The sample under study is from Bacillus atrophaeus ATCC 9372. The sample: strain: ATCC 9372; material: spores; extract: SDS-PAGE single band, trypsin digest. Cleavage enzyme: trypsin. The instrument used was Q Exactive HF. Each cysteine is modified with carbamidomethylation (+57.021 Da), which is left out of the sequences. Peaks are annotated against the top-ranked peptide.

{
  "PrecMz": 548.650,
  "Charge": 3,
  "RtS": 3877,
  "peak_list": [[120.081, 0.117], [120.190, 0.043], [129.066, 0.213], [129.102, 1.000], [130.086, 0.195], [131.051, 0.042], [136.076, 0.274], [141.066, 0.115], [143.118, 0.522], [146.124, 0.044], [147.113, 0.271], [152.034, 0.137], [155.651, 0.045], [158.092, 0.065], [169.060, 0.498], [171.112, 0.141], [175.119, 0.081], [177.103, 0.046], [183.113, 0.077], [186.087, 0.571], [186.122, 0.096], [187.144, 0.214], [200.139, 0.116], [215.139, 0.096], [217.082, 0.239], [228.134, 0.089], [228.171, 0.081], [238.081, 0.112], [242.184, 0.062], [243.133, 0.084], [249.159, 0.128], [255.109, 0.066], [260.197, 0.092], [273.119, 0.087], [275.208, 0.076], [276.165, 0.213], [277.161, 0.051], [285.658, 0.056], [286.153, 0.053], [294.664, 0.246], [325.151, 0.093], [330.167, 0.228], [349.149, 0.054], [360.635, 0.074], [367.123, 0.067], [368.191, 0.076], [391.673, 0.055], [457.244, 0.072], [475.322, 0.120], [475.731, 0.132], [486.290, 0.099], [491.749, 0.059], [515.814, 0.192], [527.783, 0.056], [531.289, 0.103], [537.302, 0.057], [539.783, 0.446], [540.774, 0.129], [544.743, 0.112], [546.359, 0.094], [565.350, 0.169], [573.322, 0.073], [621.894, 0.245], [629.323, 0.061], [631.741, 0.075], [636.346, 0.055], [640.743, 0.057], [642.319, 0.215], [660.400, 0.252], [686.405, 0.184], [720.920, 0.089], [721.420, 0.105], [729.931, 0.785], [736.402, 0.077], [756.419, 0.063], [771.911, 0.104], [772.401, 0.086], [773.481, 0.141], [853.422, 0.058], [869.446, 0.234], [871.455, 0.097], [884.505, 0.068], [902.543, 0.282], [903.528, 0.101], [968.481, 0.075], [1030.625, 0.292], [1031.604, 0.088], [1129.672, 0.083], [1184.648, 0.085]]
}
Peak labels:
  147.113 y1 +K
  275.208 y2 +K
  475.322 y4 +SL
  546.359 y5 +A
  660.400 y6 +N
  773.481 y7 +I
  902.543 y8 +E
  1030.625 y9 +K
  515.814 y9(2+)
  565.350 y10(2+) +V
  621.894 y11(2+) +L
  686.405 y12(2+) +E
  729.931 y13(2+) +S
  186.087 b2 +GQ
  273.119 b3 +S
  871.455 b8
  129.102 y1-H2O
  130.086 y1-NH3
  884.505 y8-H2O
  720.920 y13-H2O(2+)
  721.420 y13-NH3(2+)
  169.060 b2-NH3
  255.109 b3-H2O
  158.092 a2
  330.167 internal SEL
Proposed peptides:
1) GQSELVKEINASLKK (99%)
PTMs: none
Formula: C71H126N20O24
Calculated mass: 1642.9254 Da
Share of listed intensity explained: 46%
Protein: Glutamine ABC transporter (Glutamine-binding lipoprotein) (BATR1942_11435, A0ABM5LZH1)
Residues: 240-254
Organism: Bacillus atrophaeus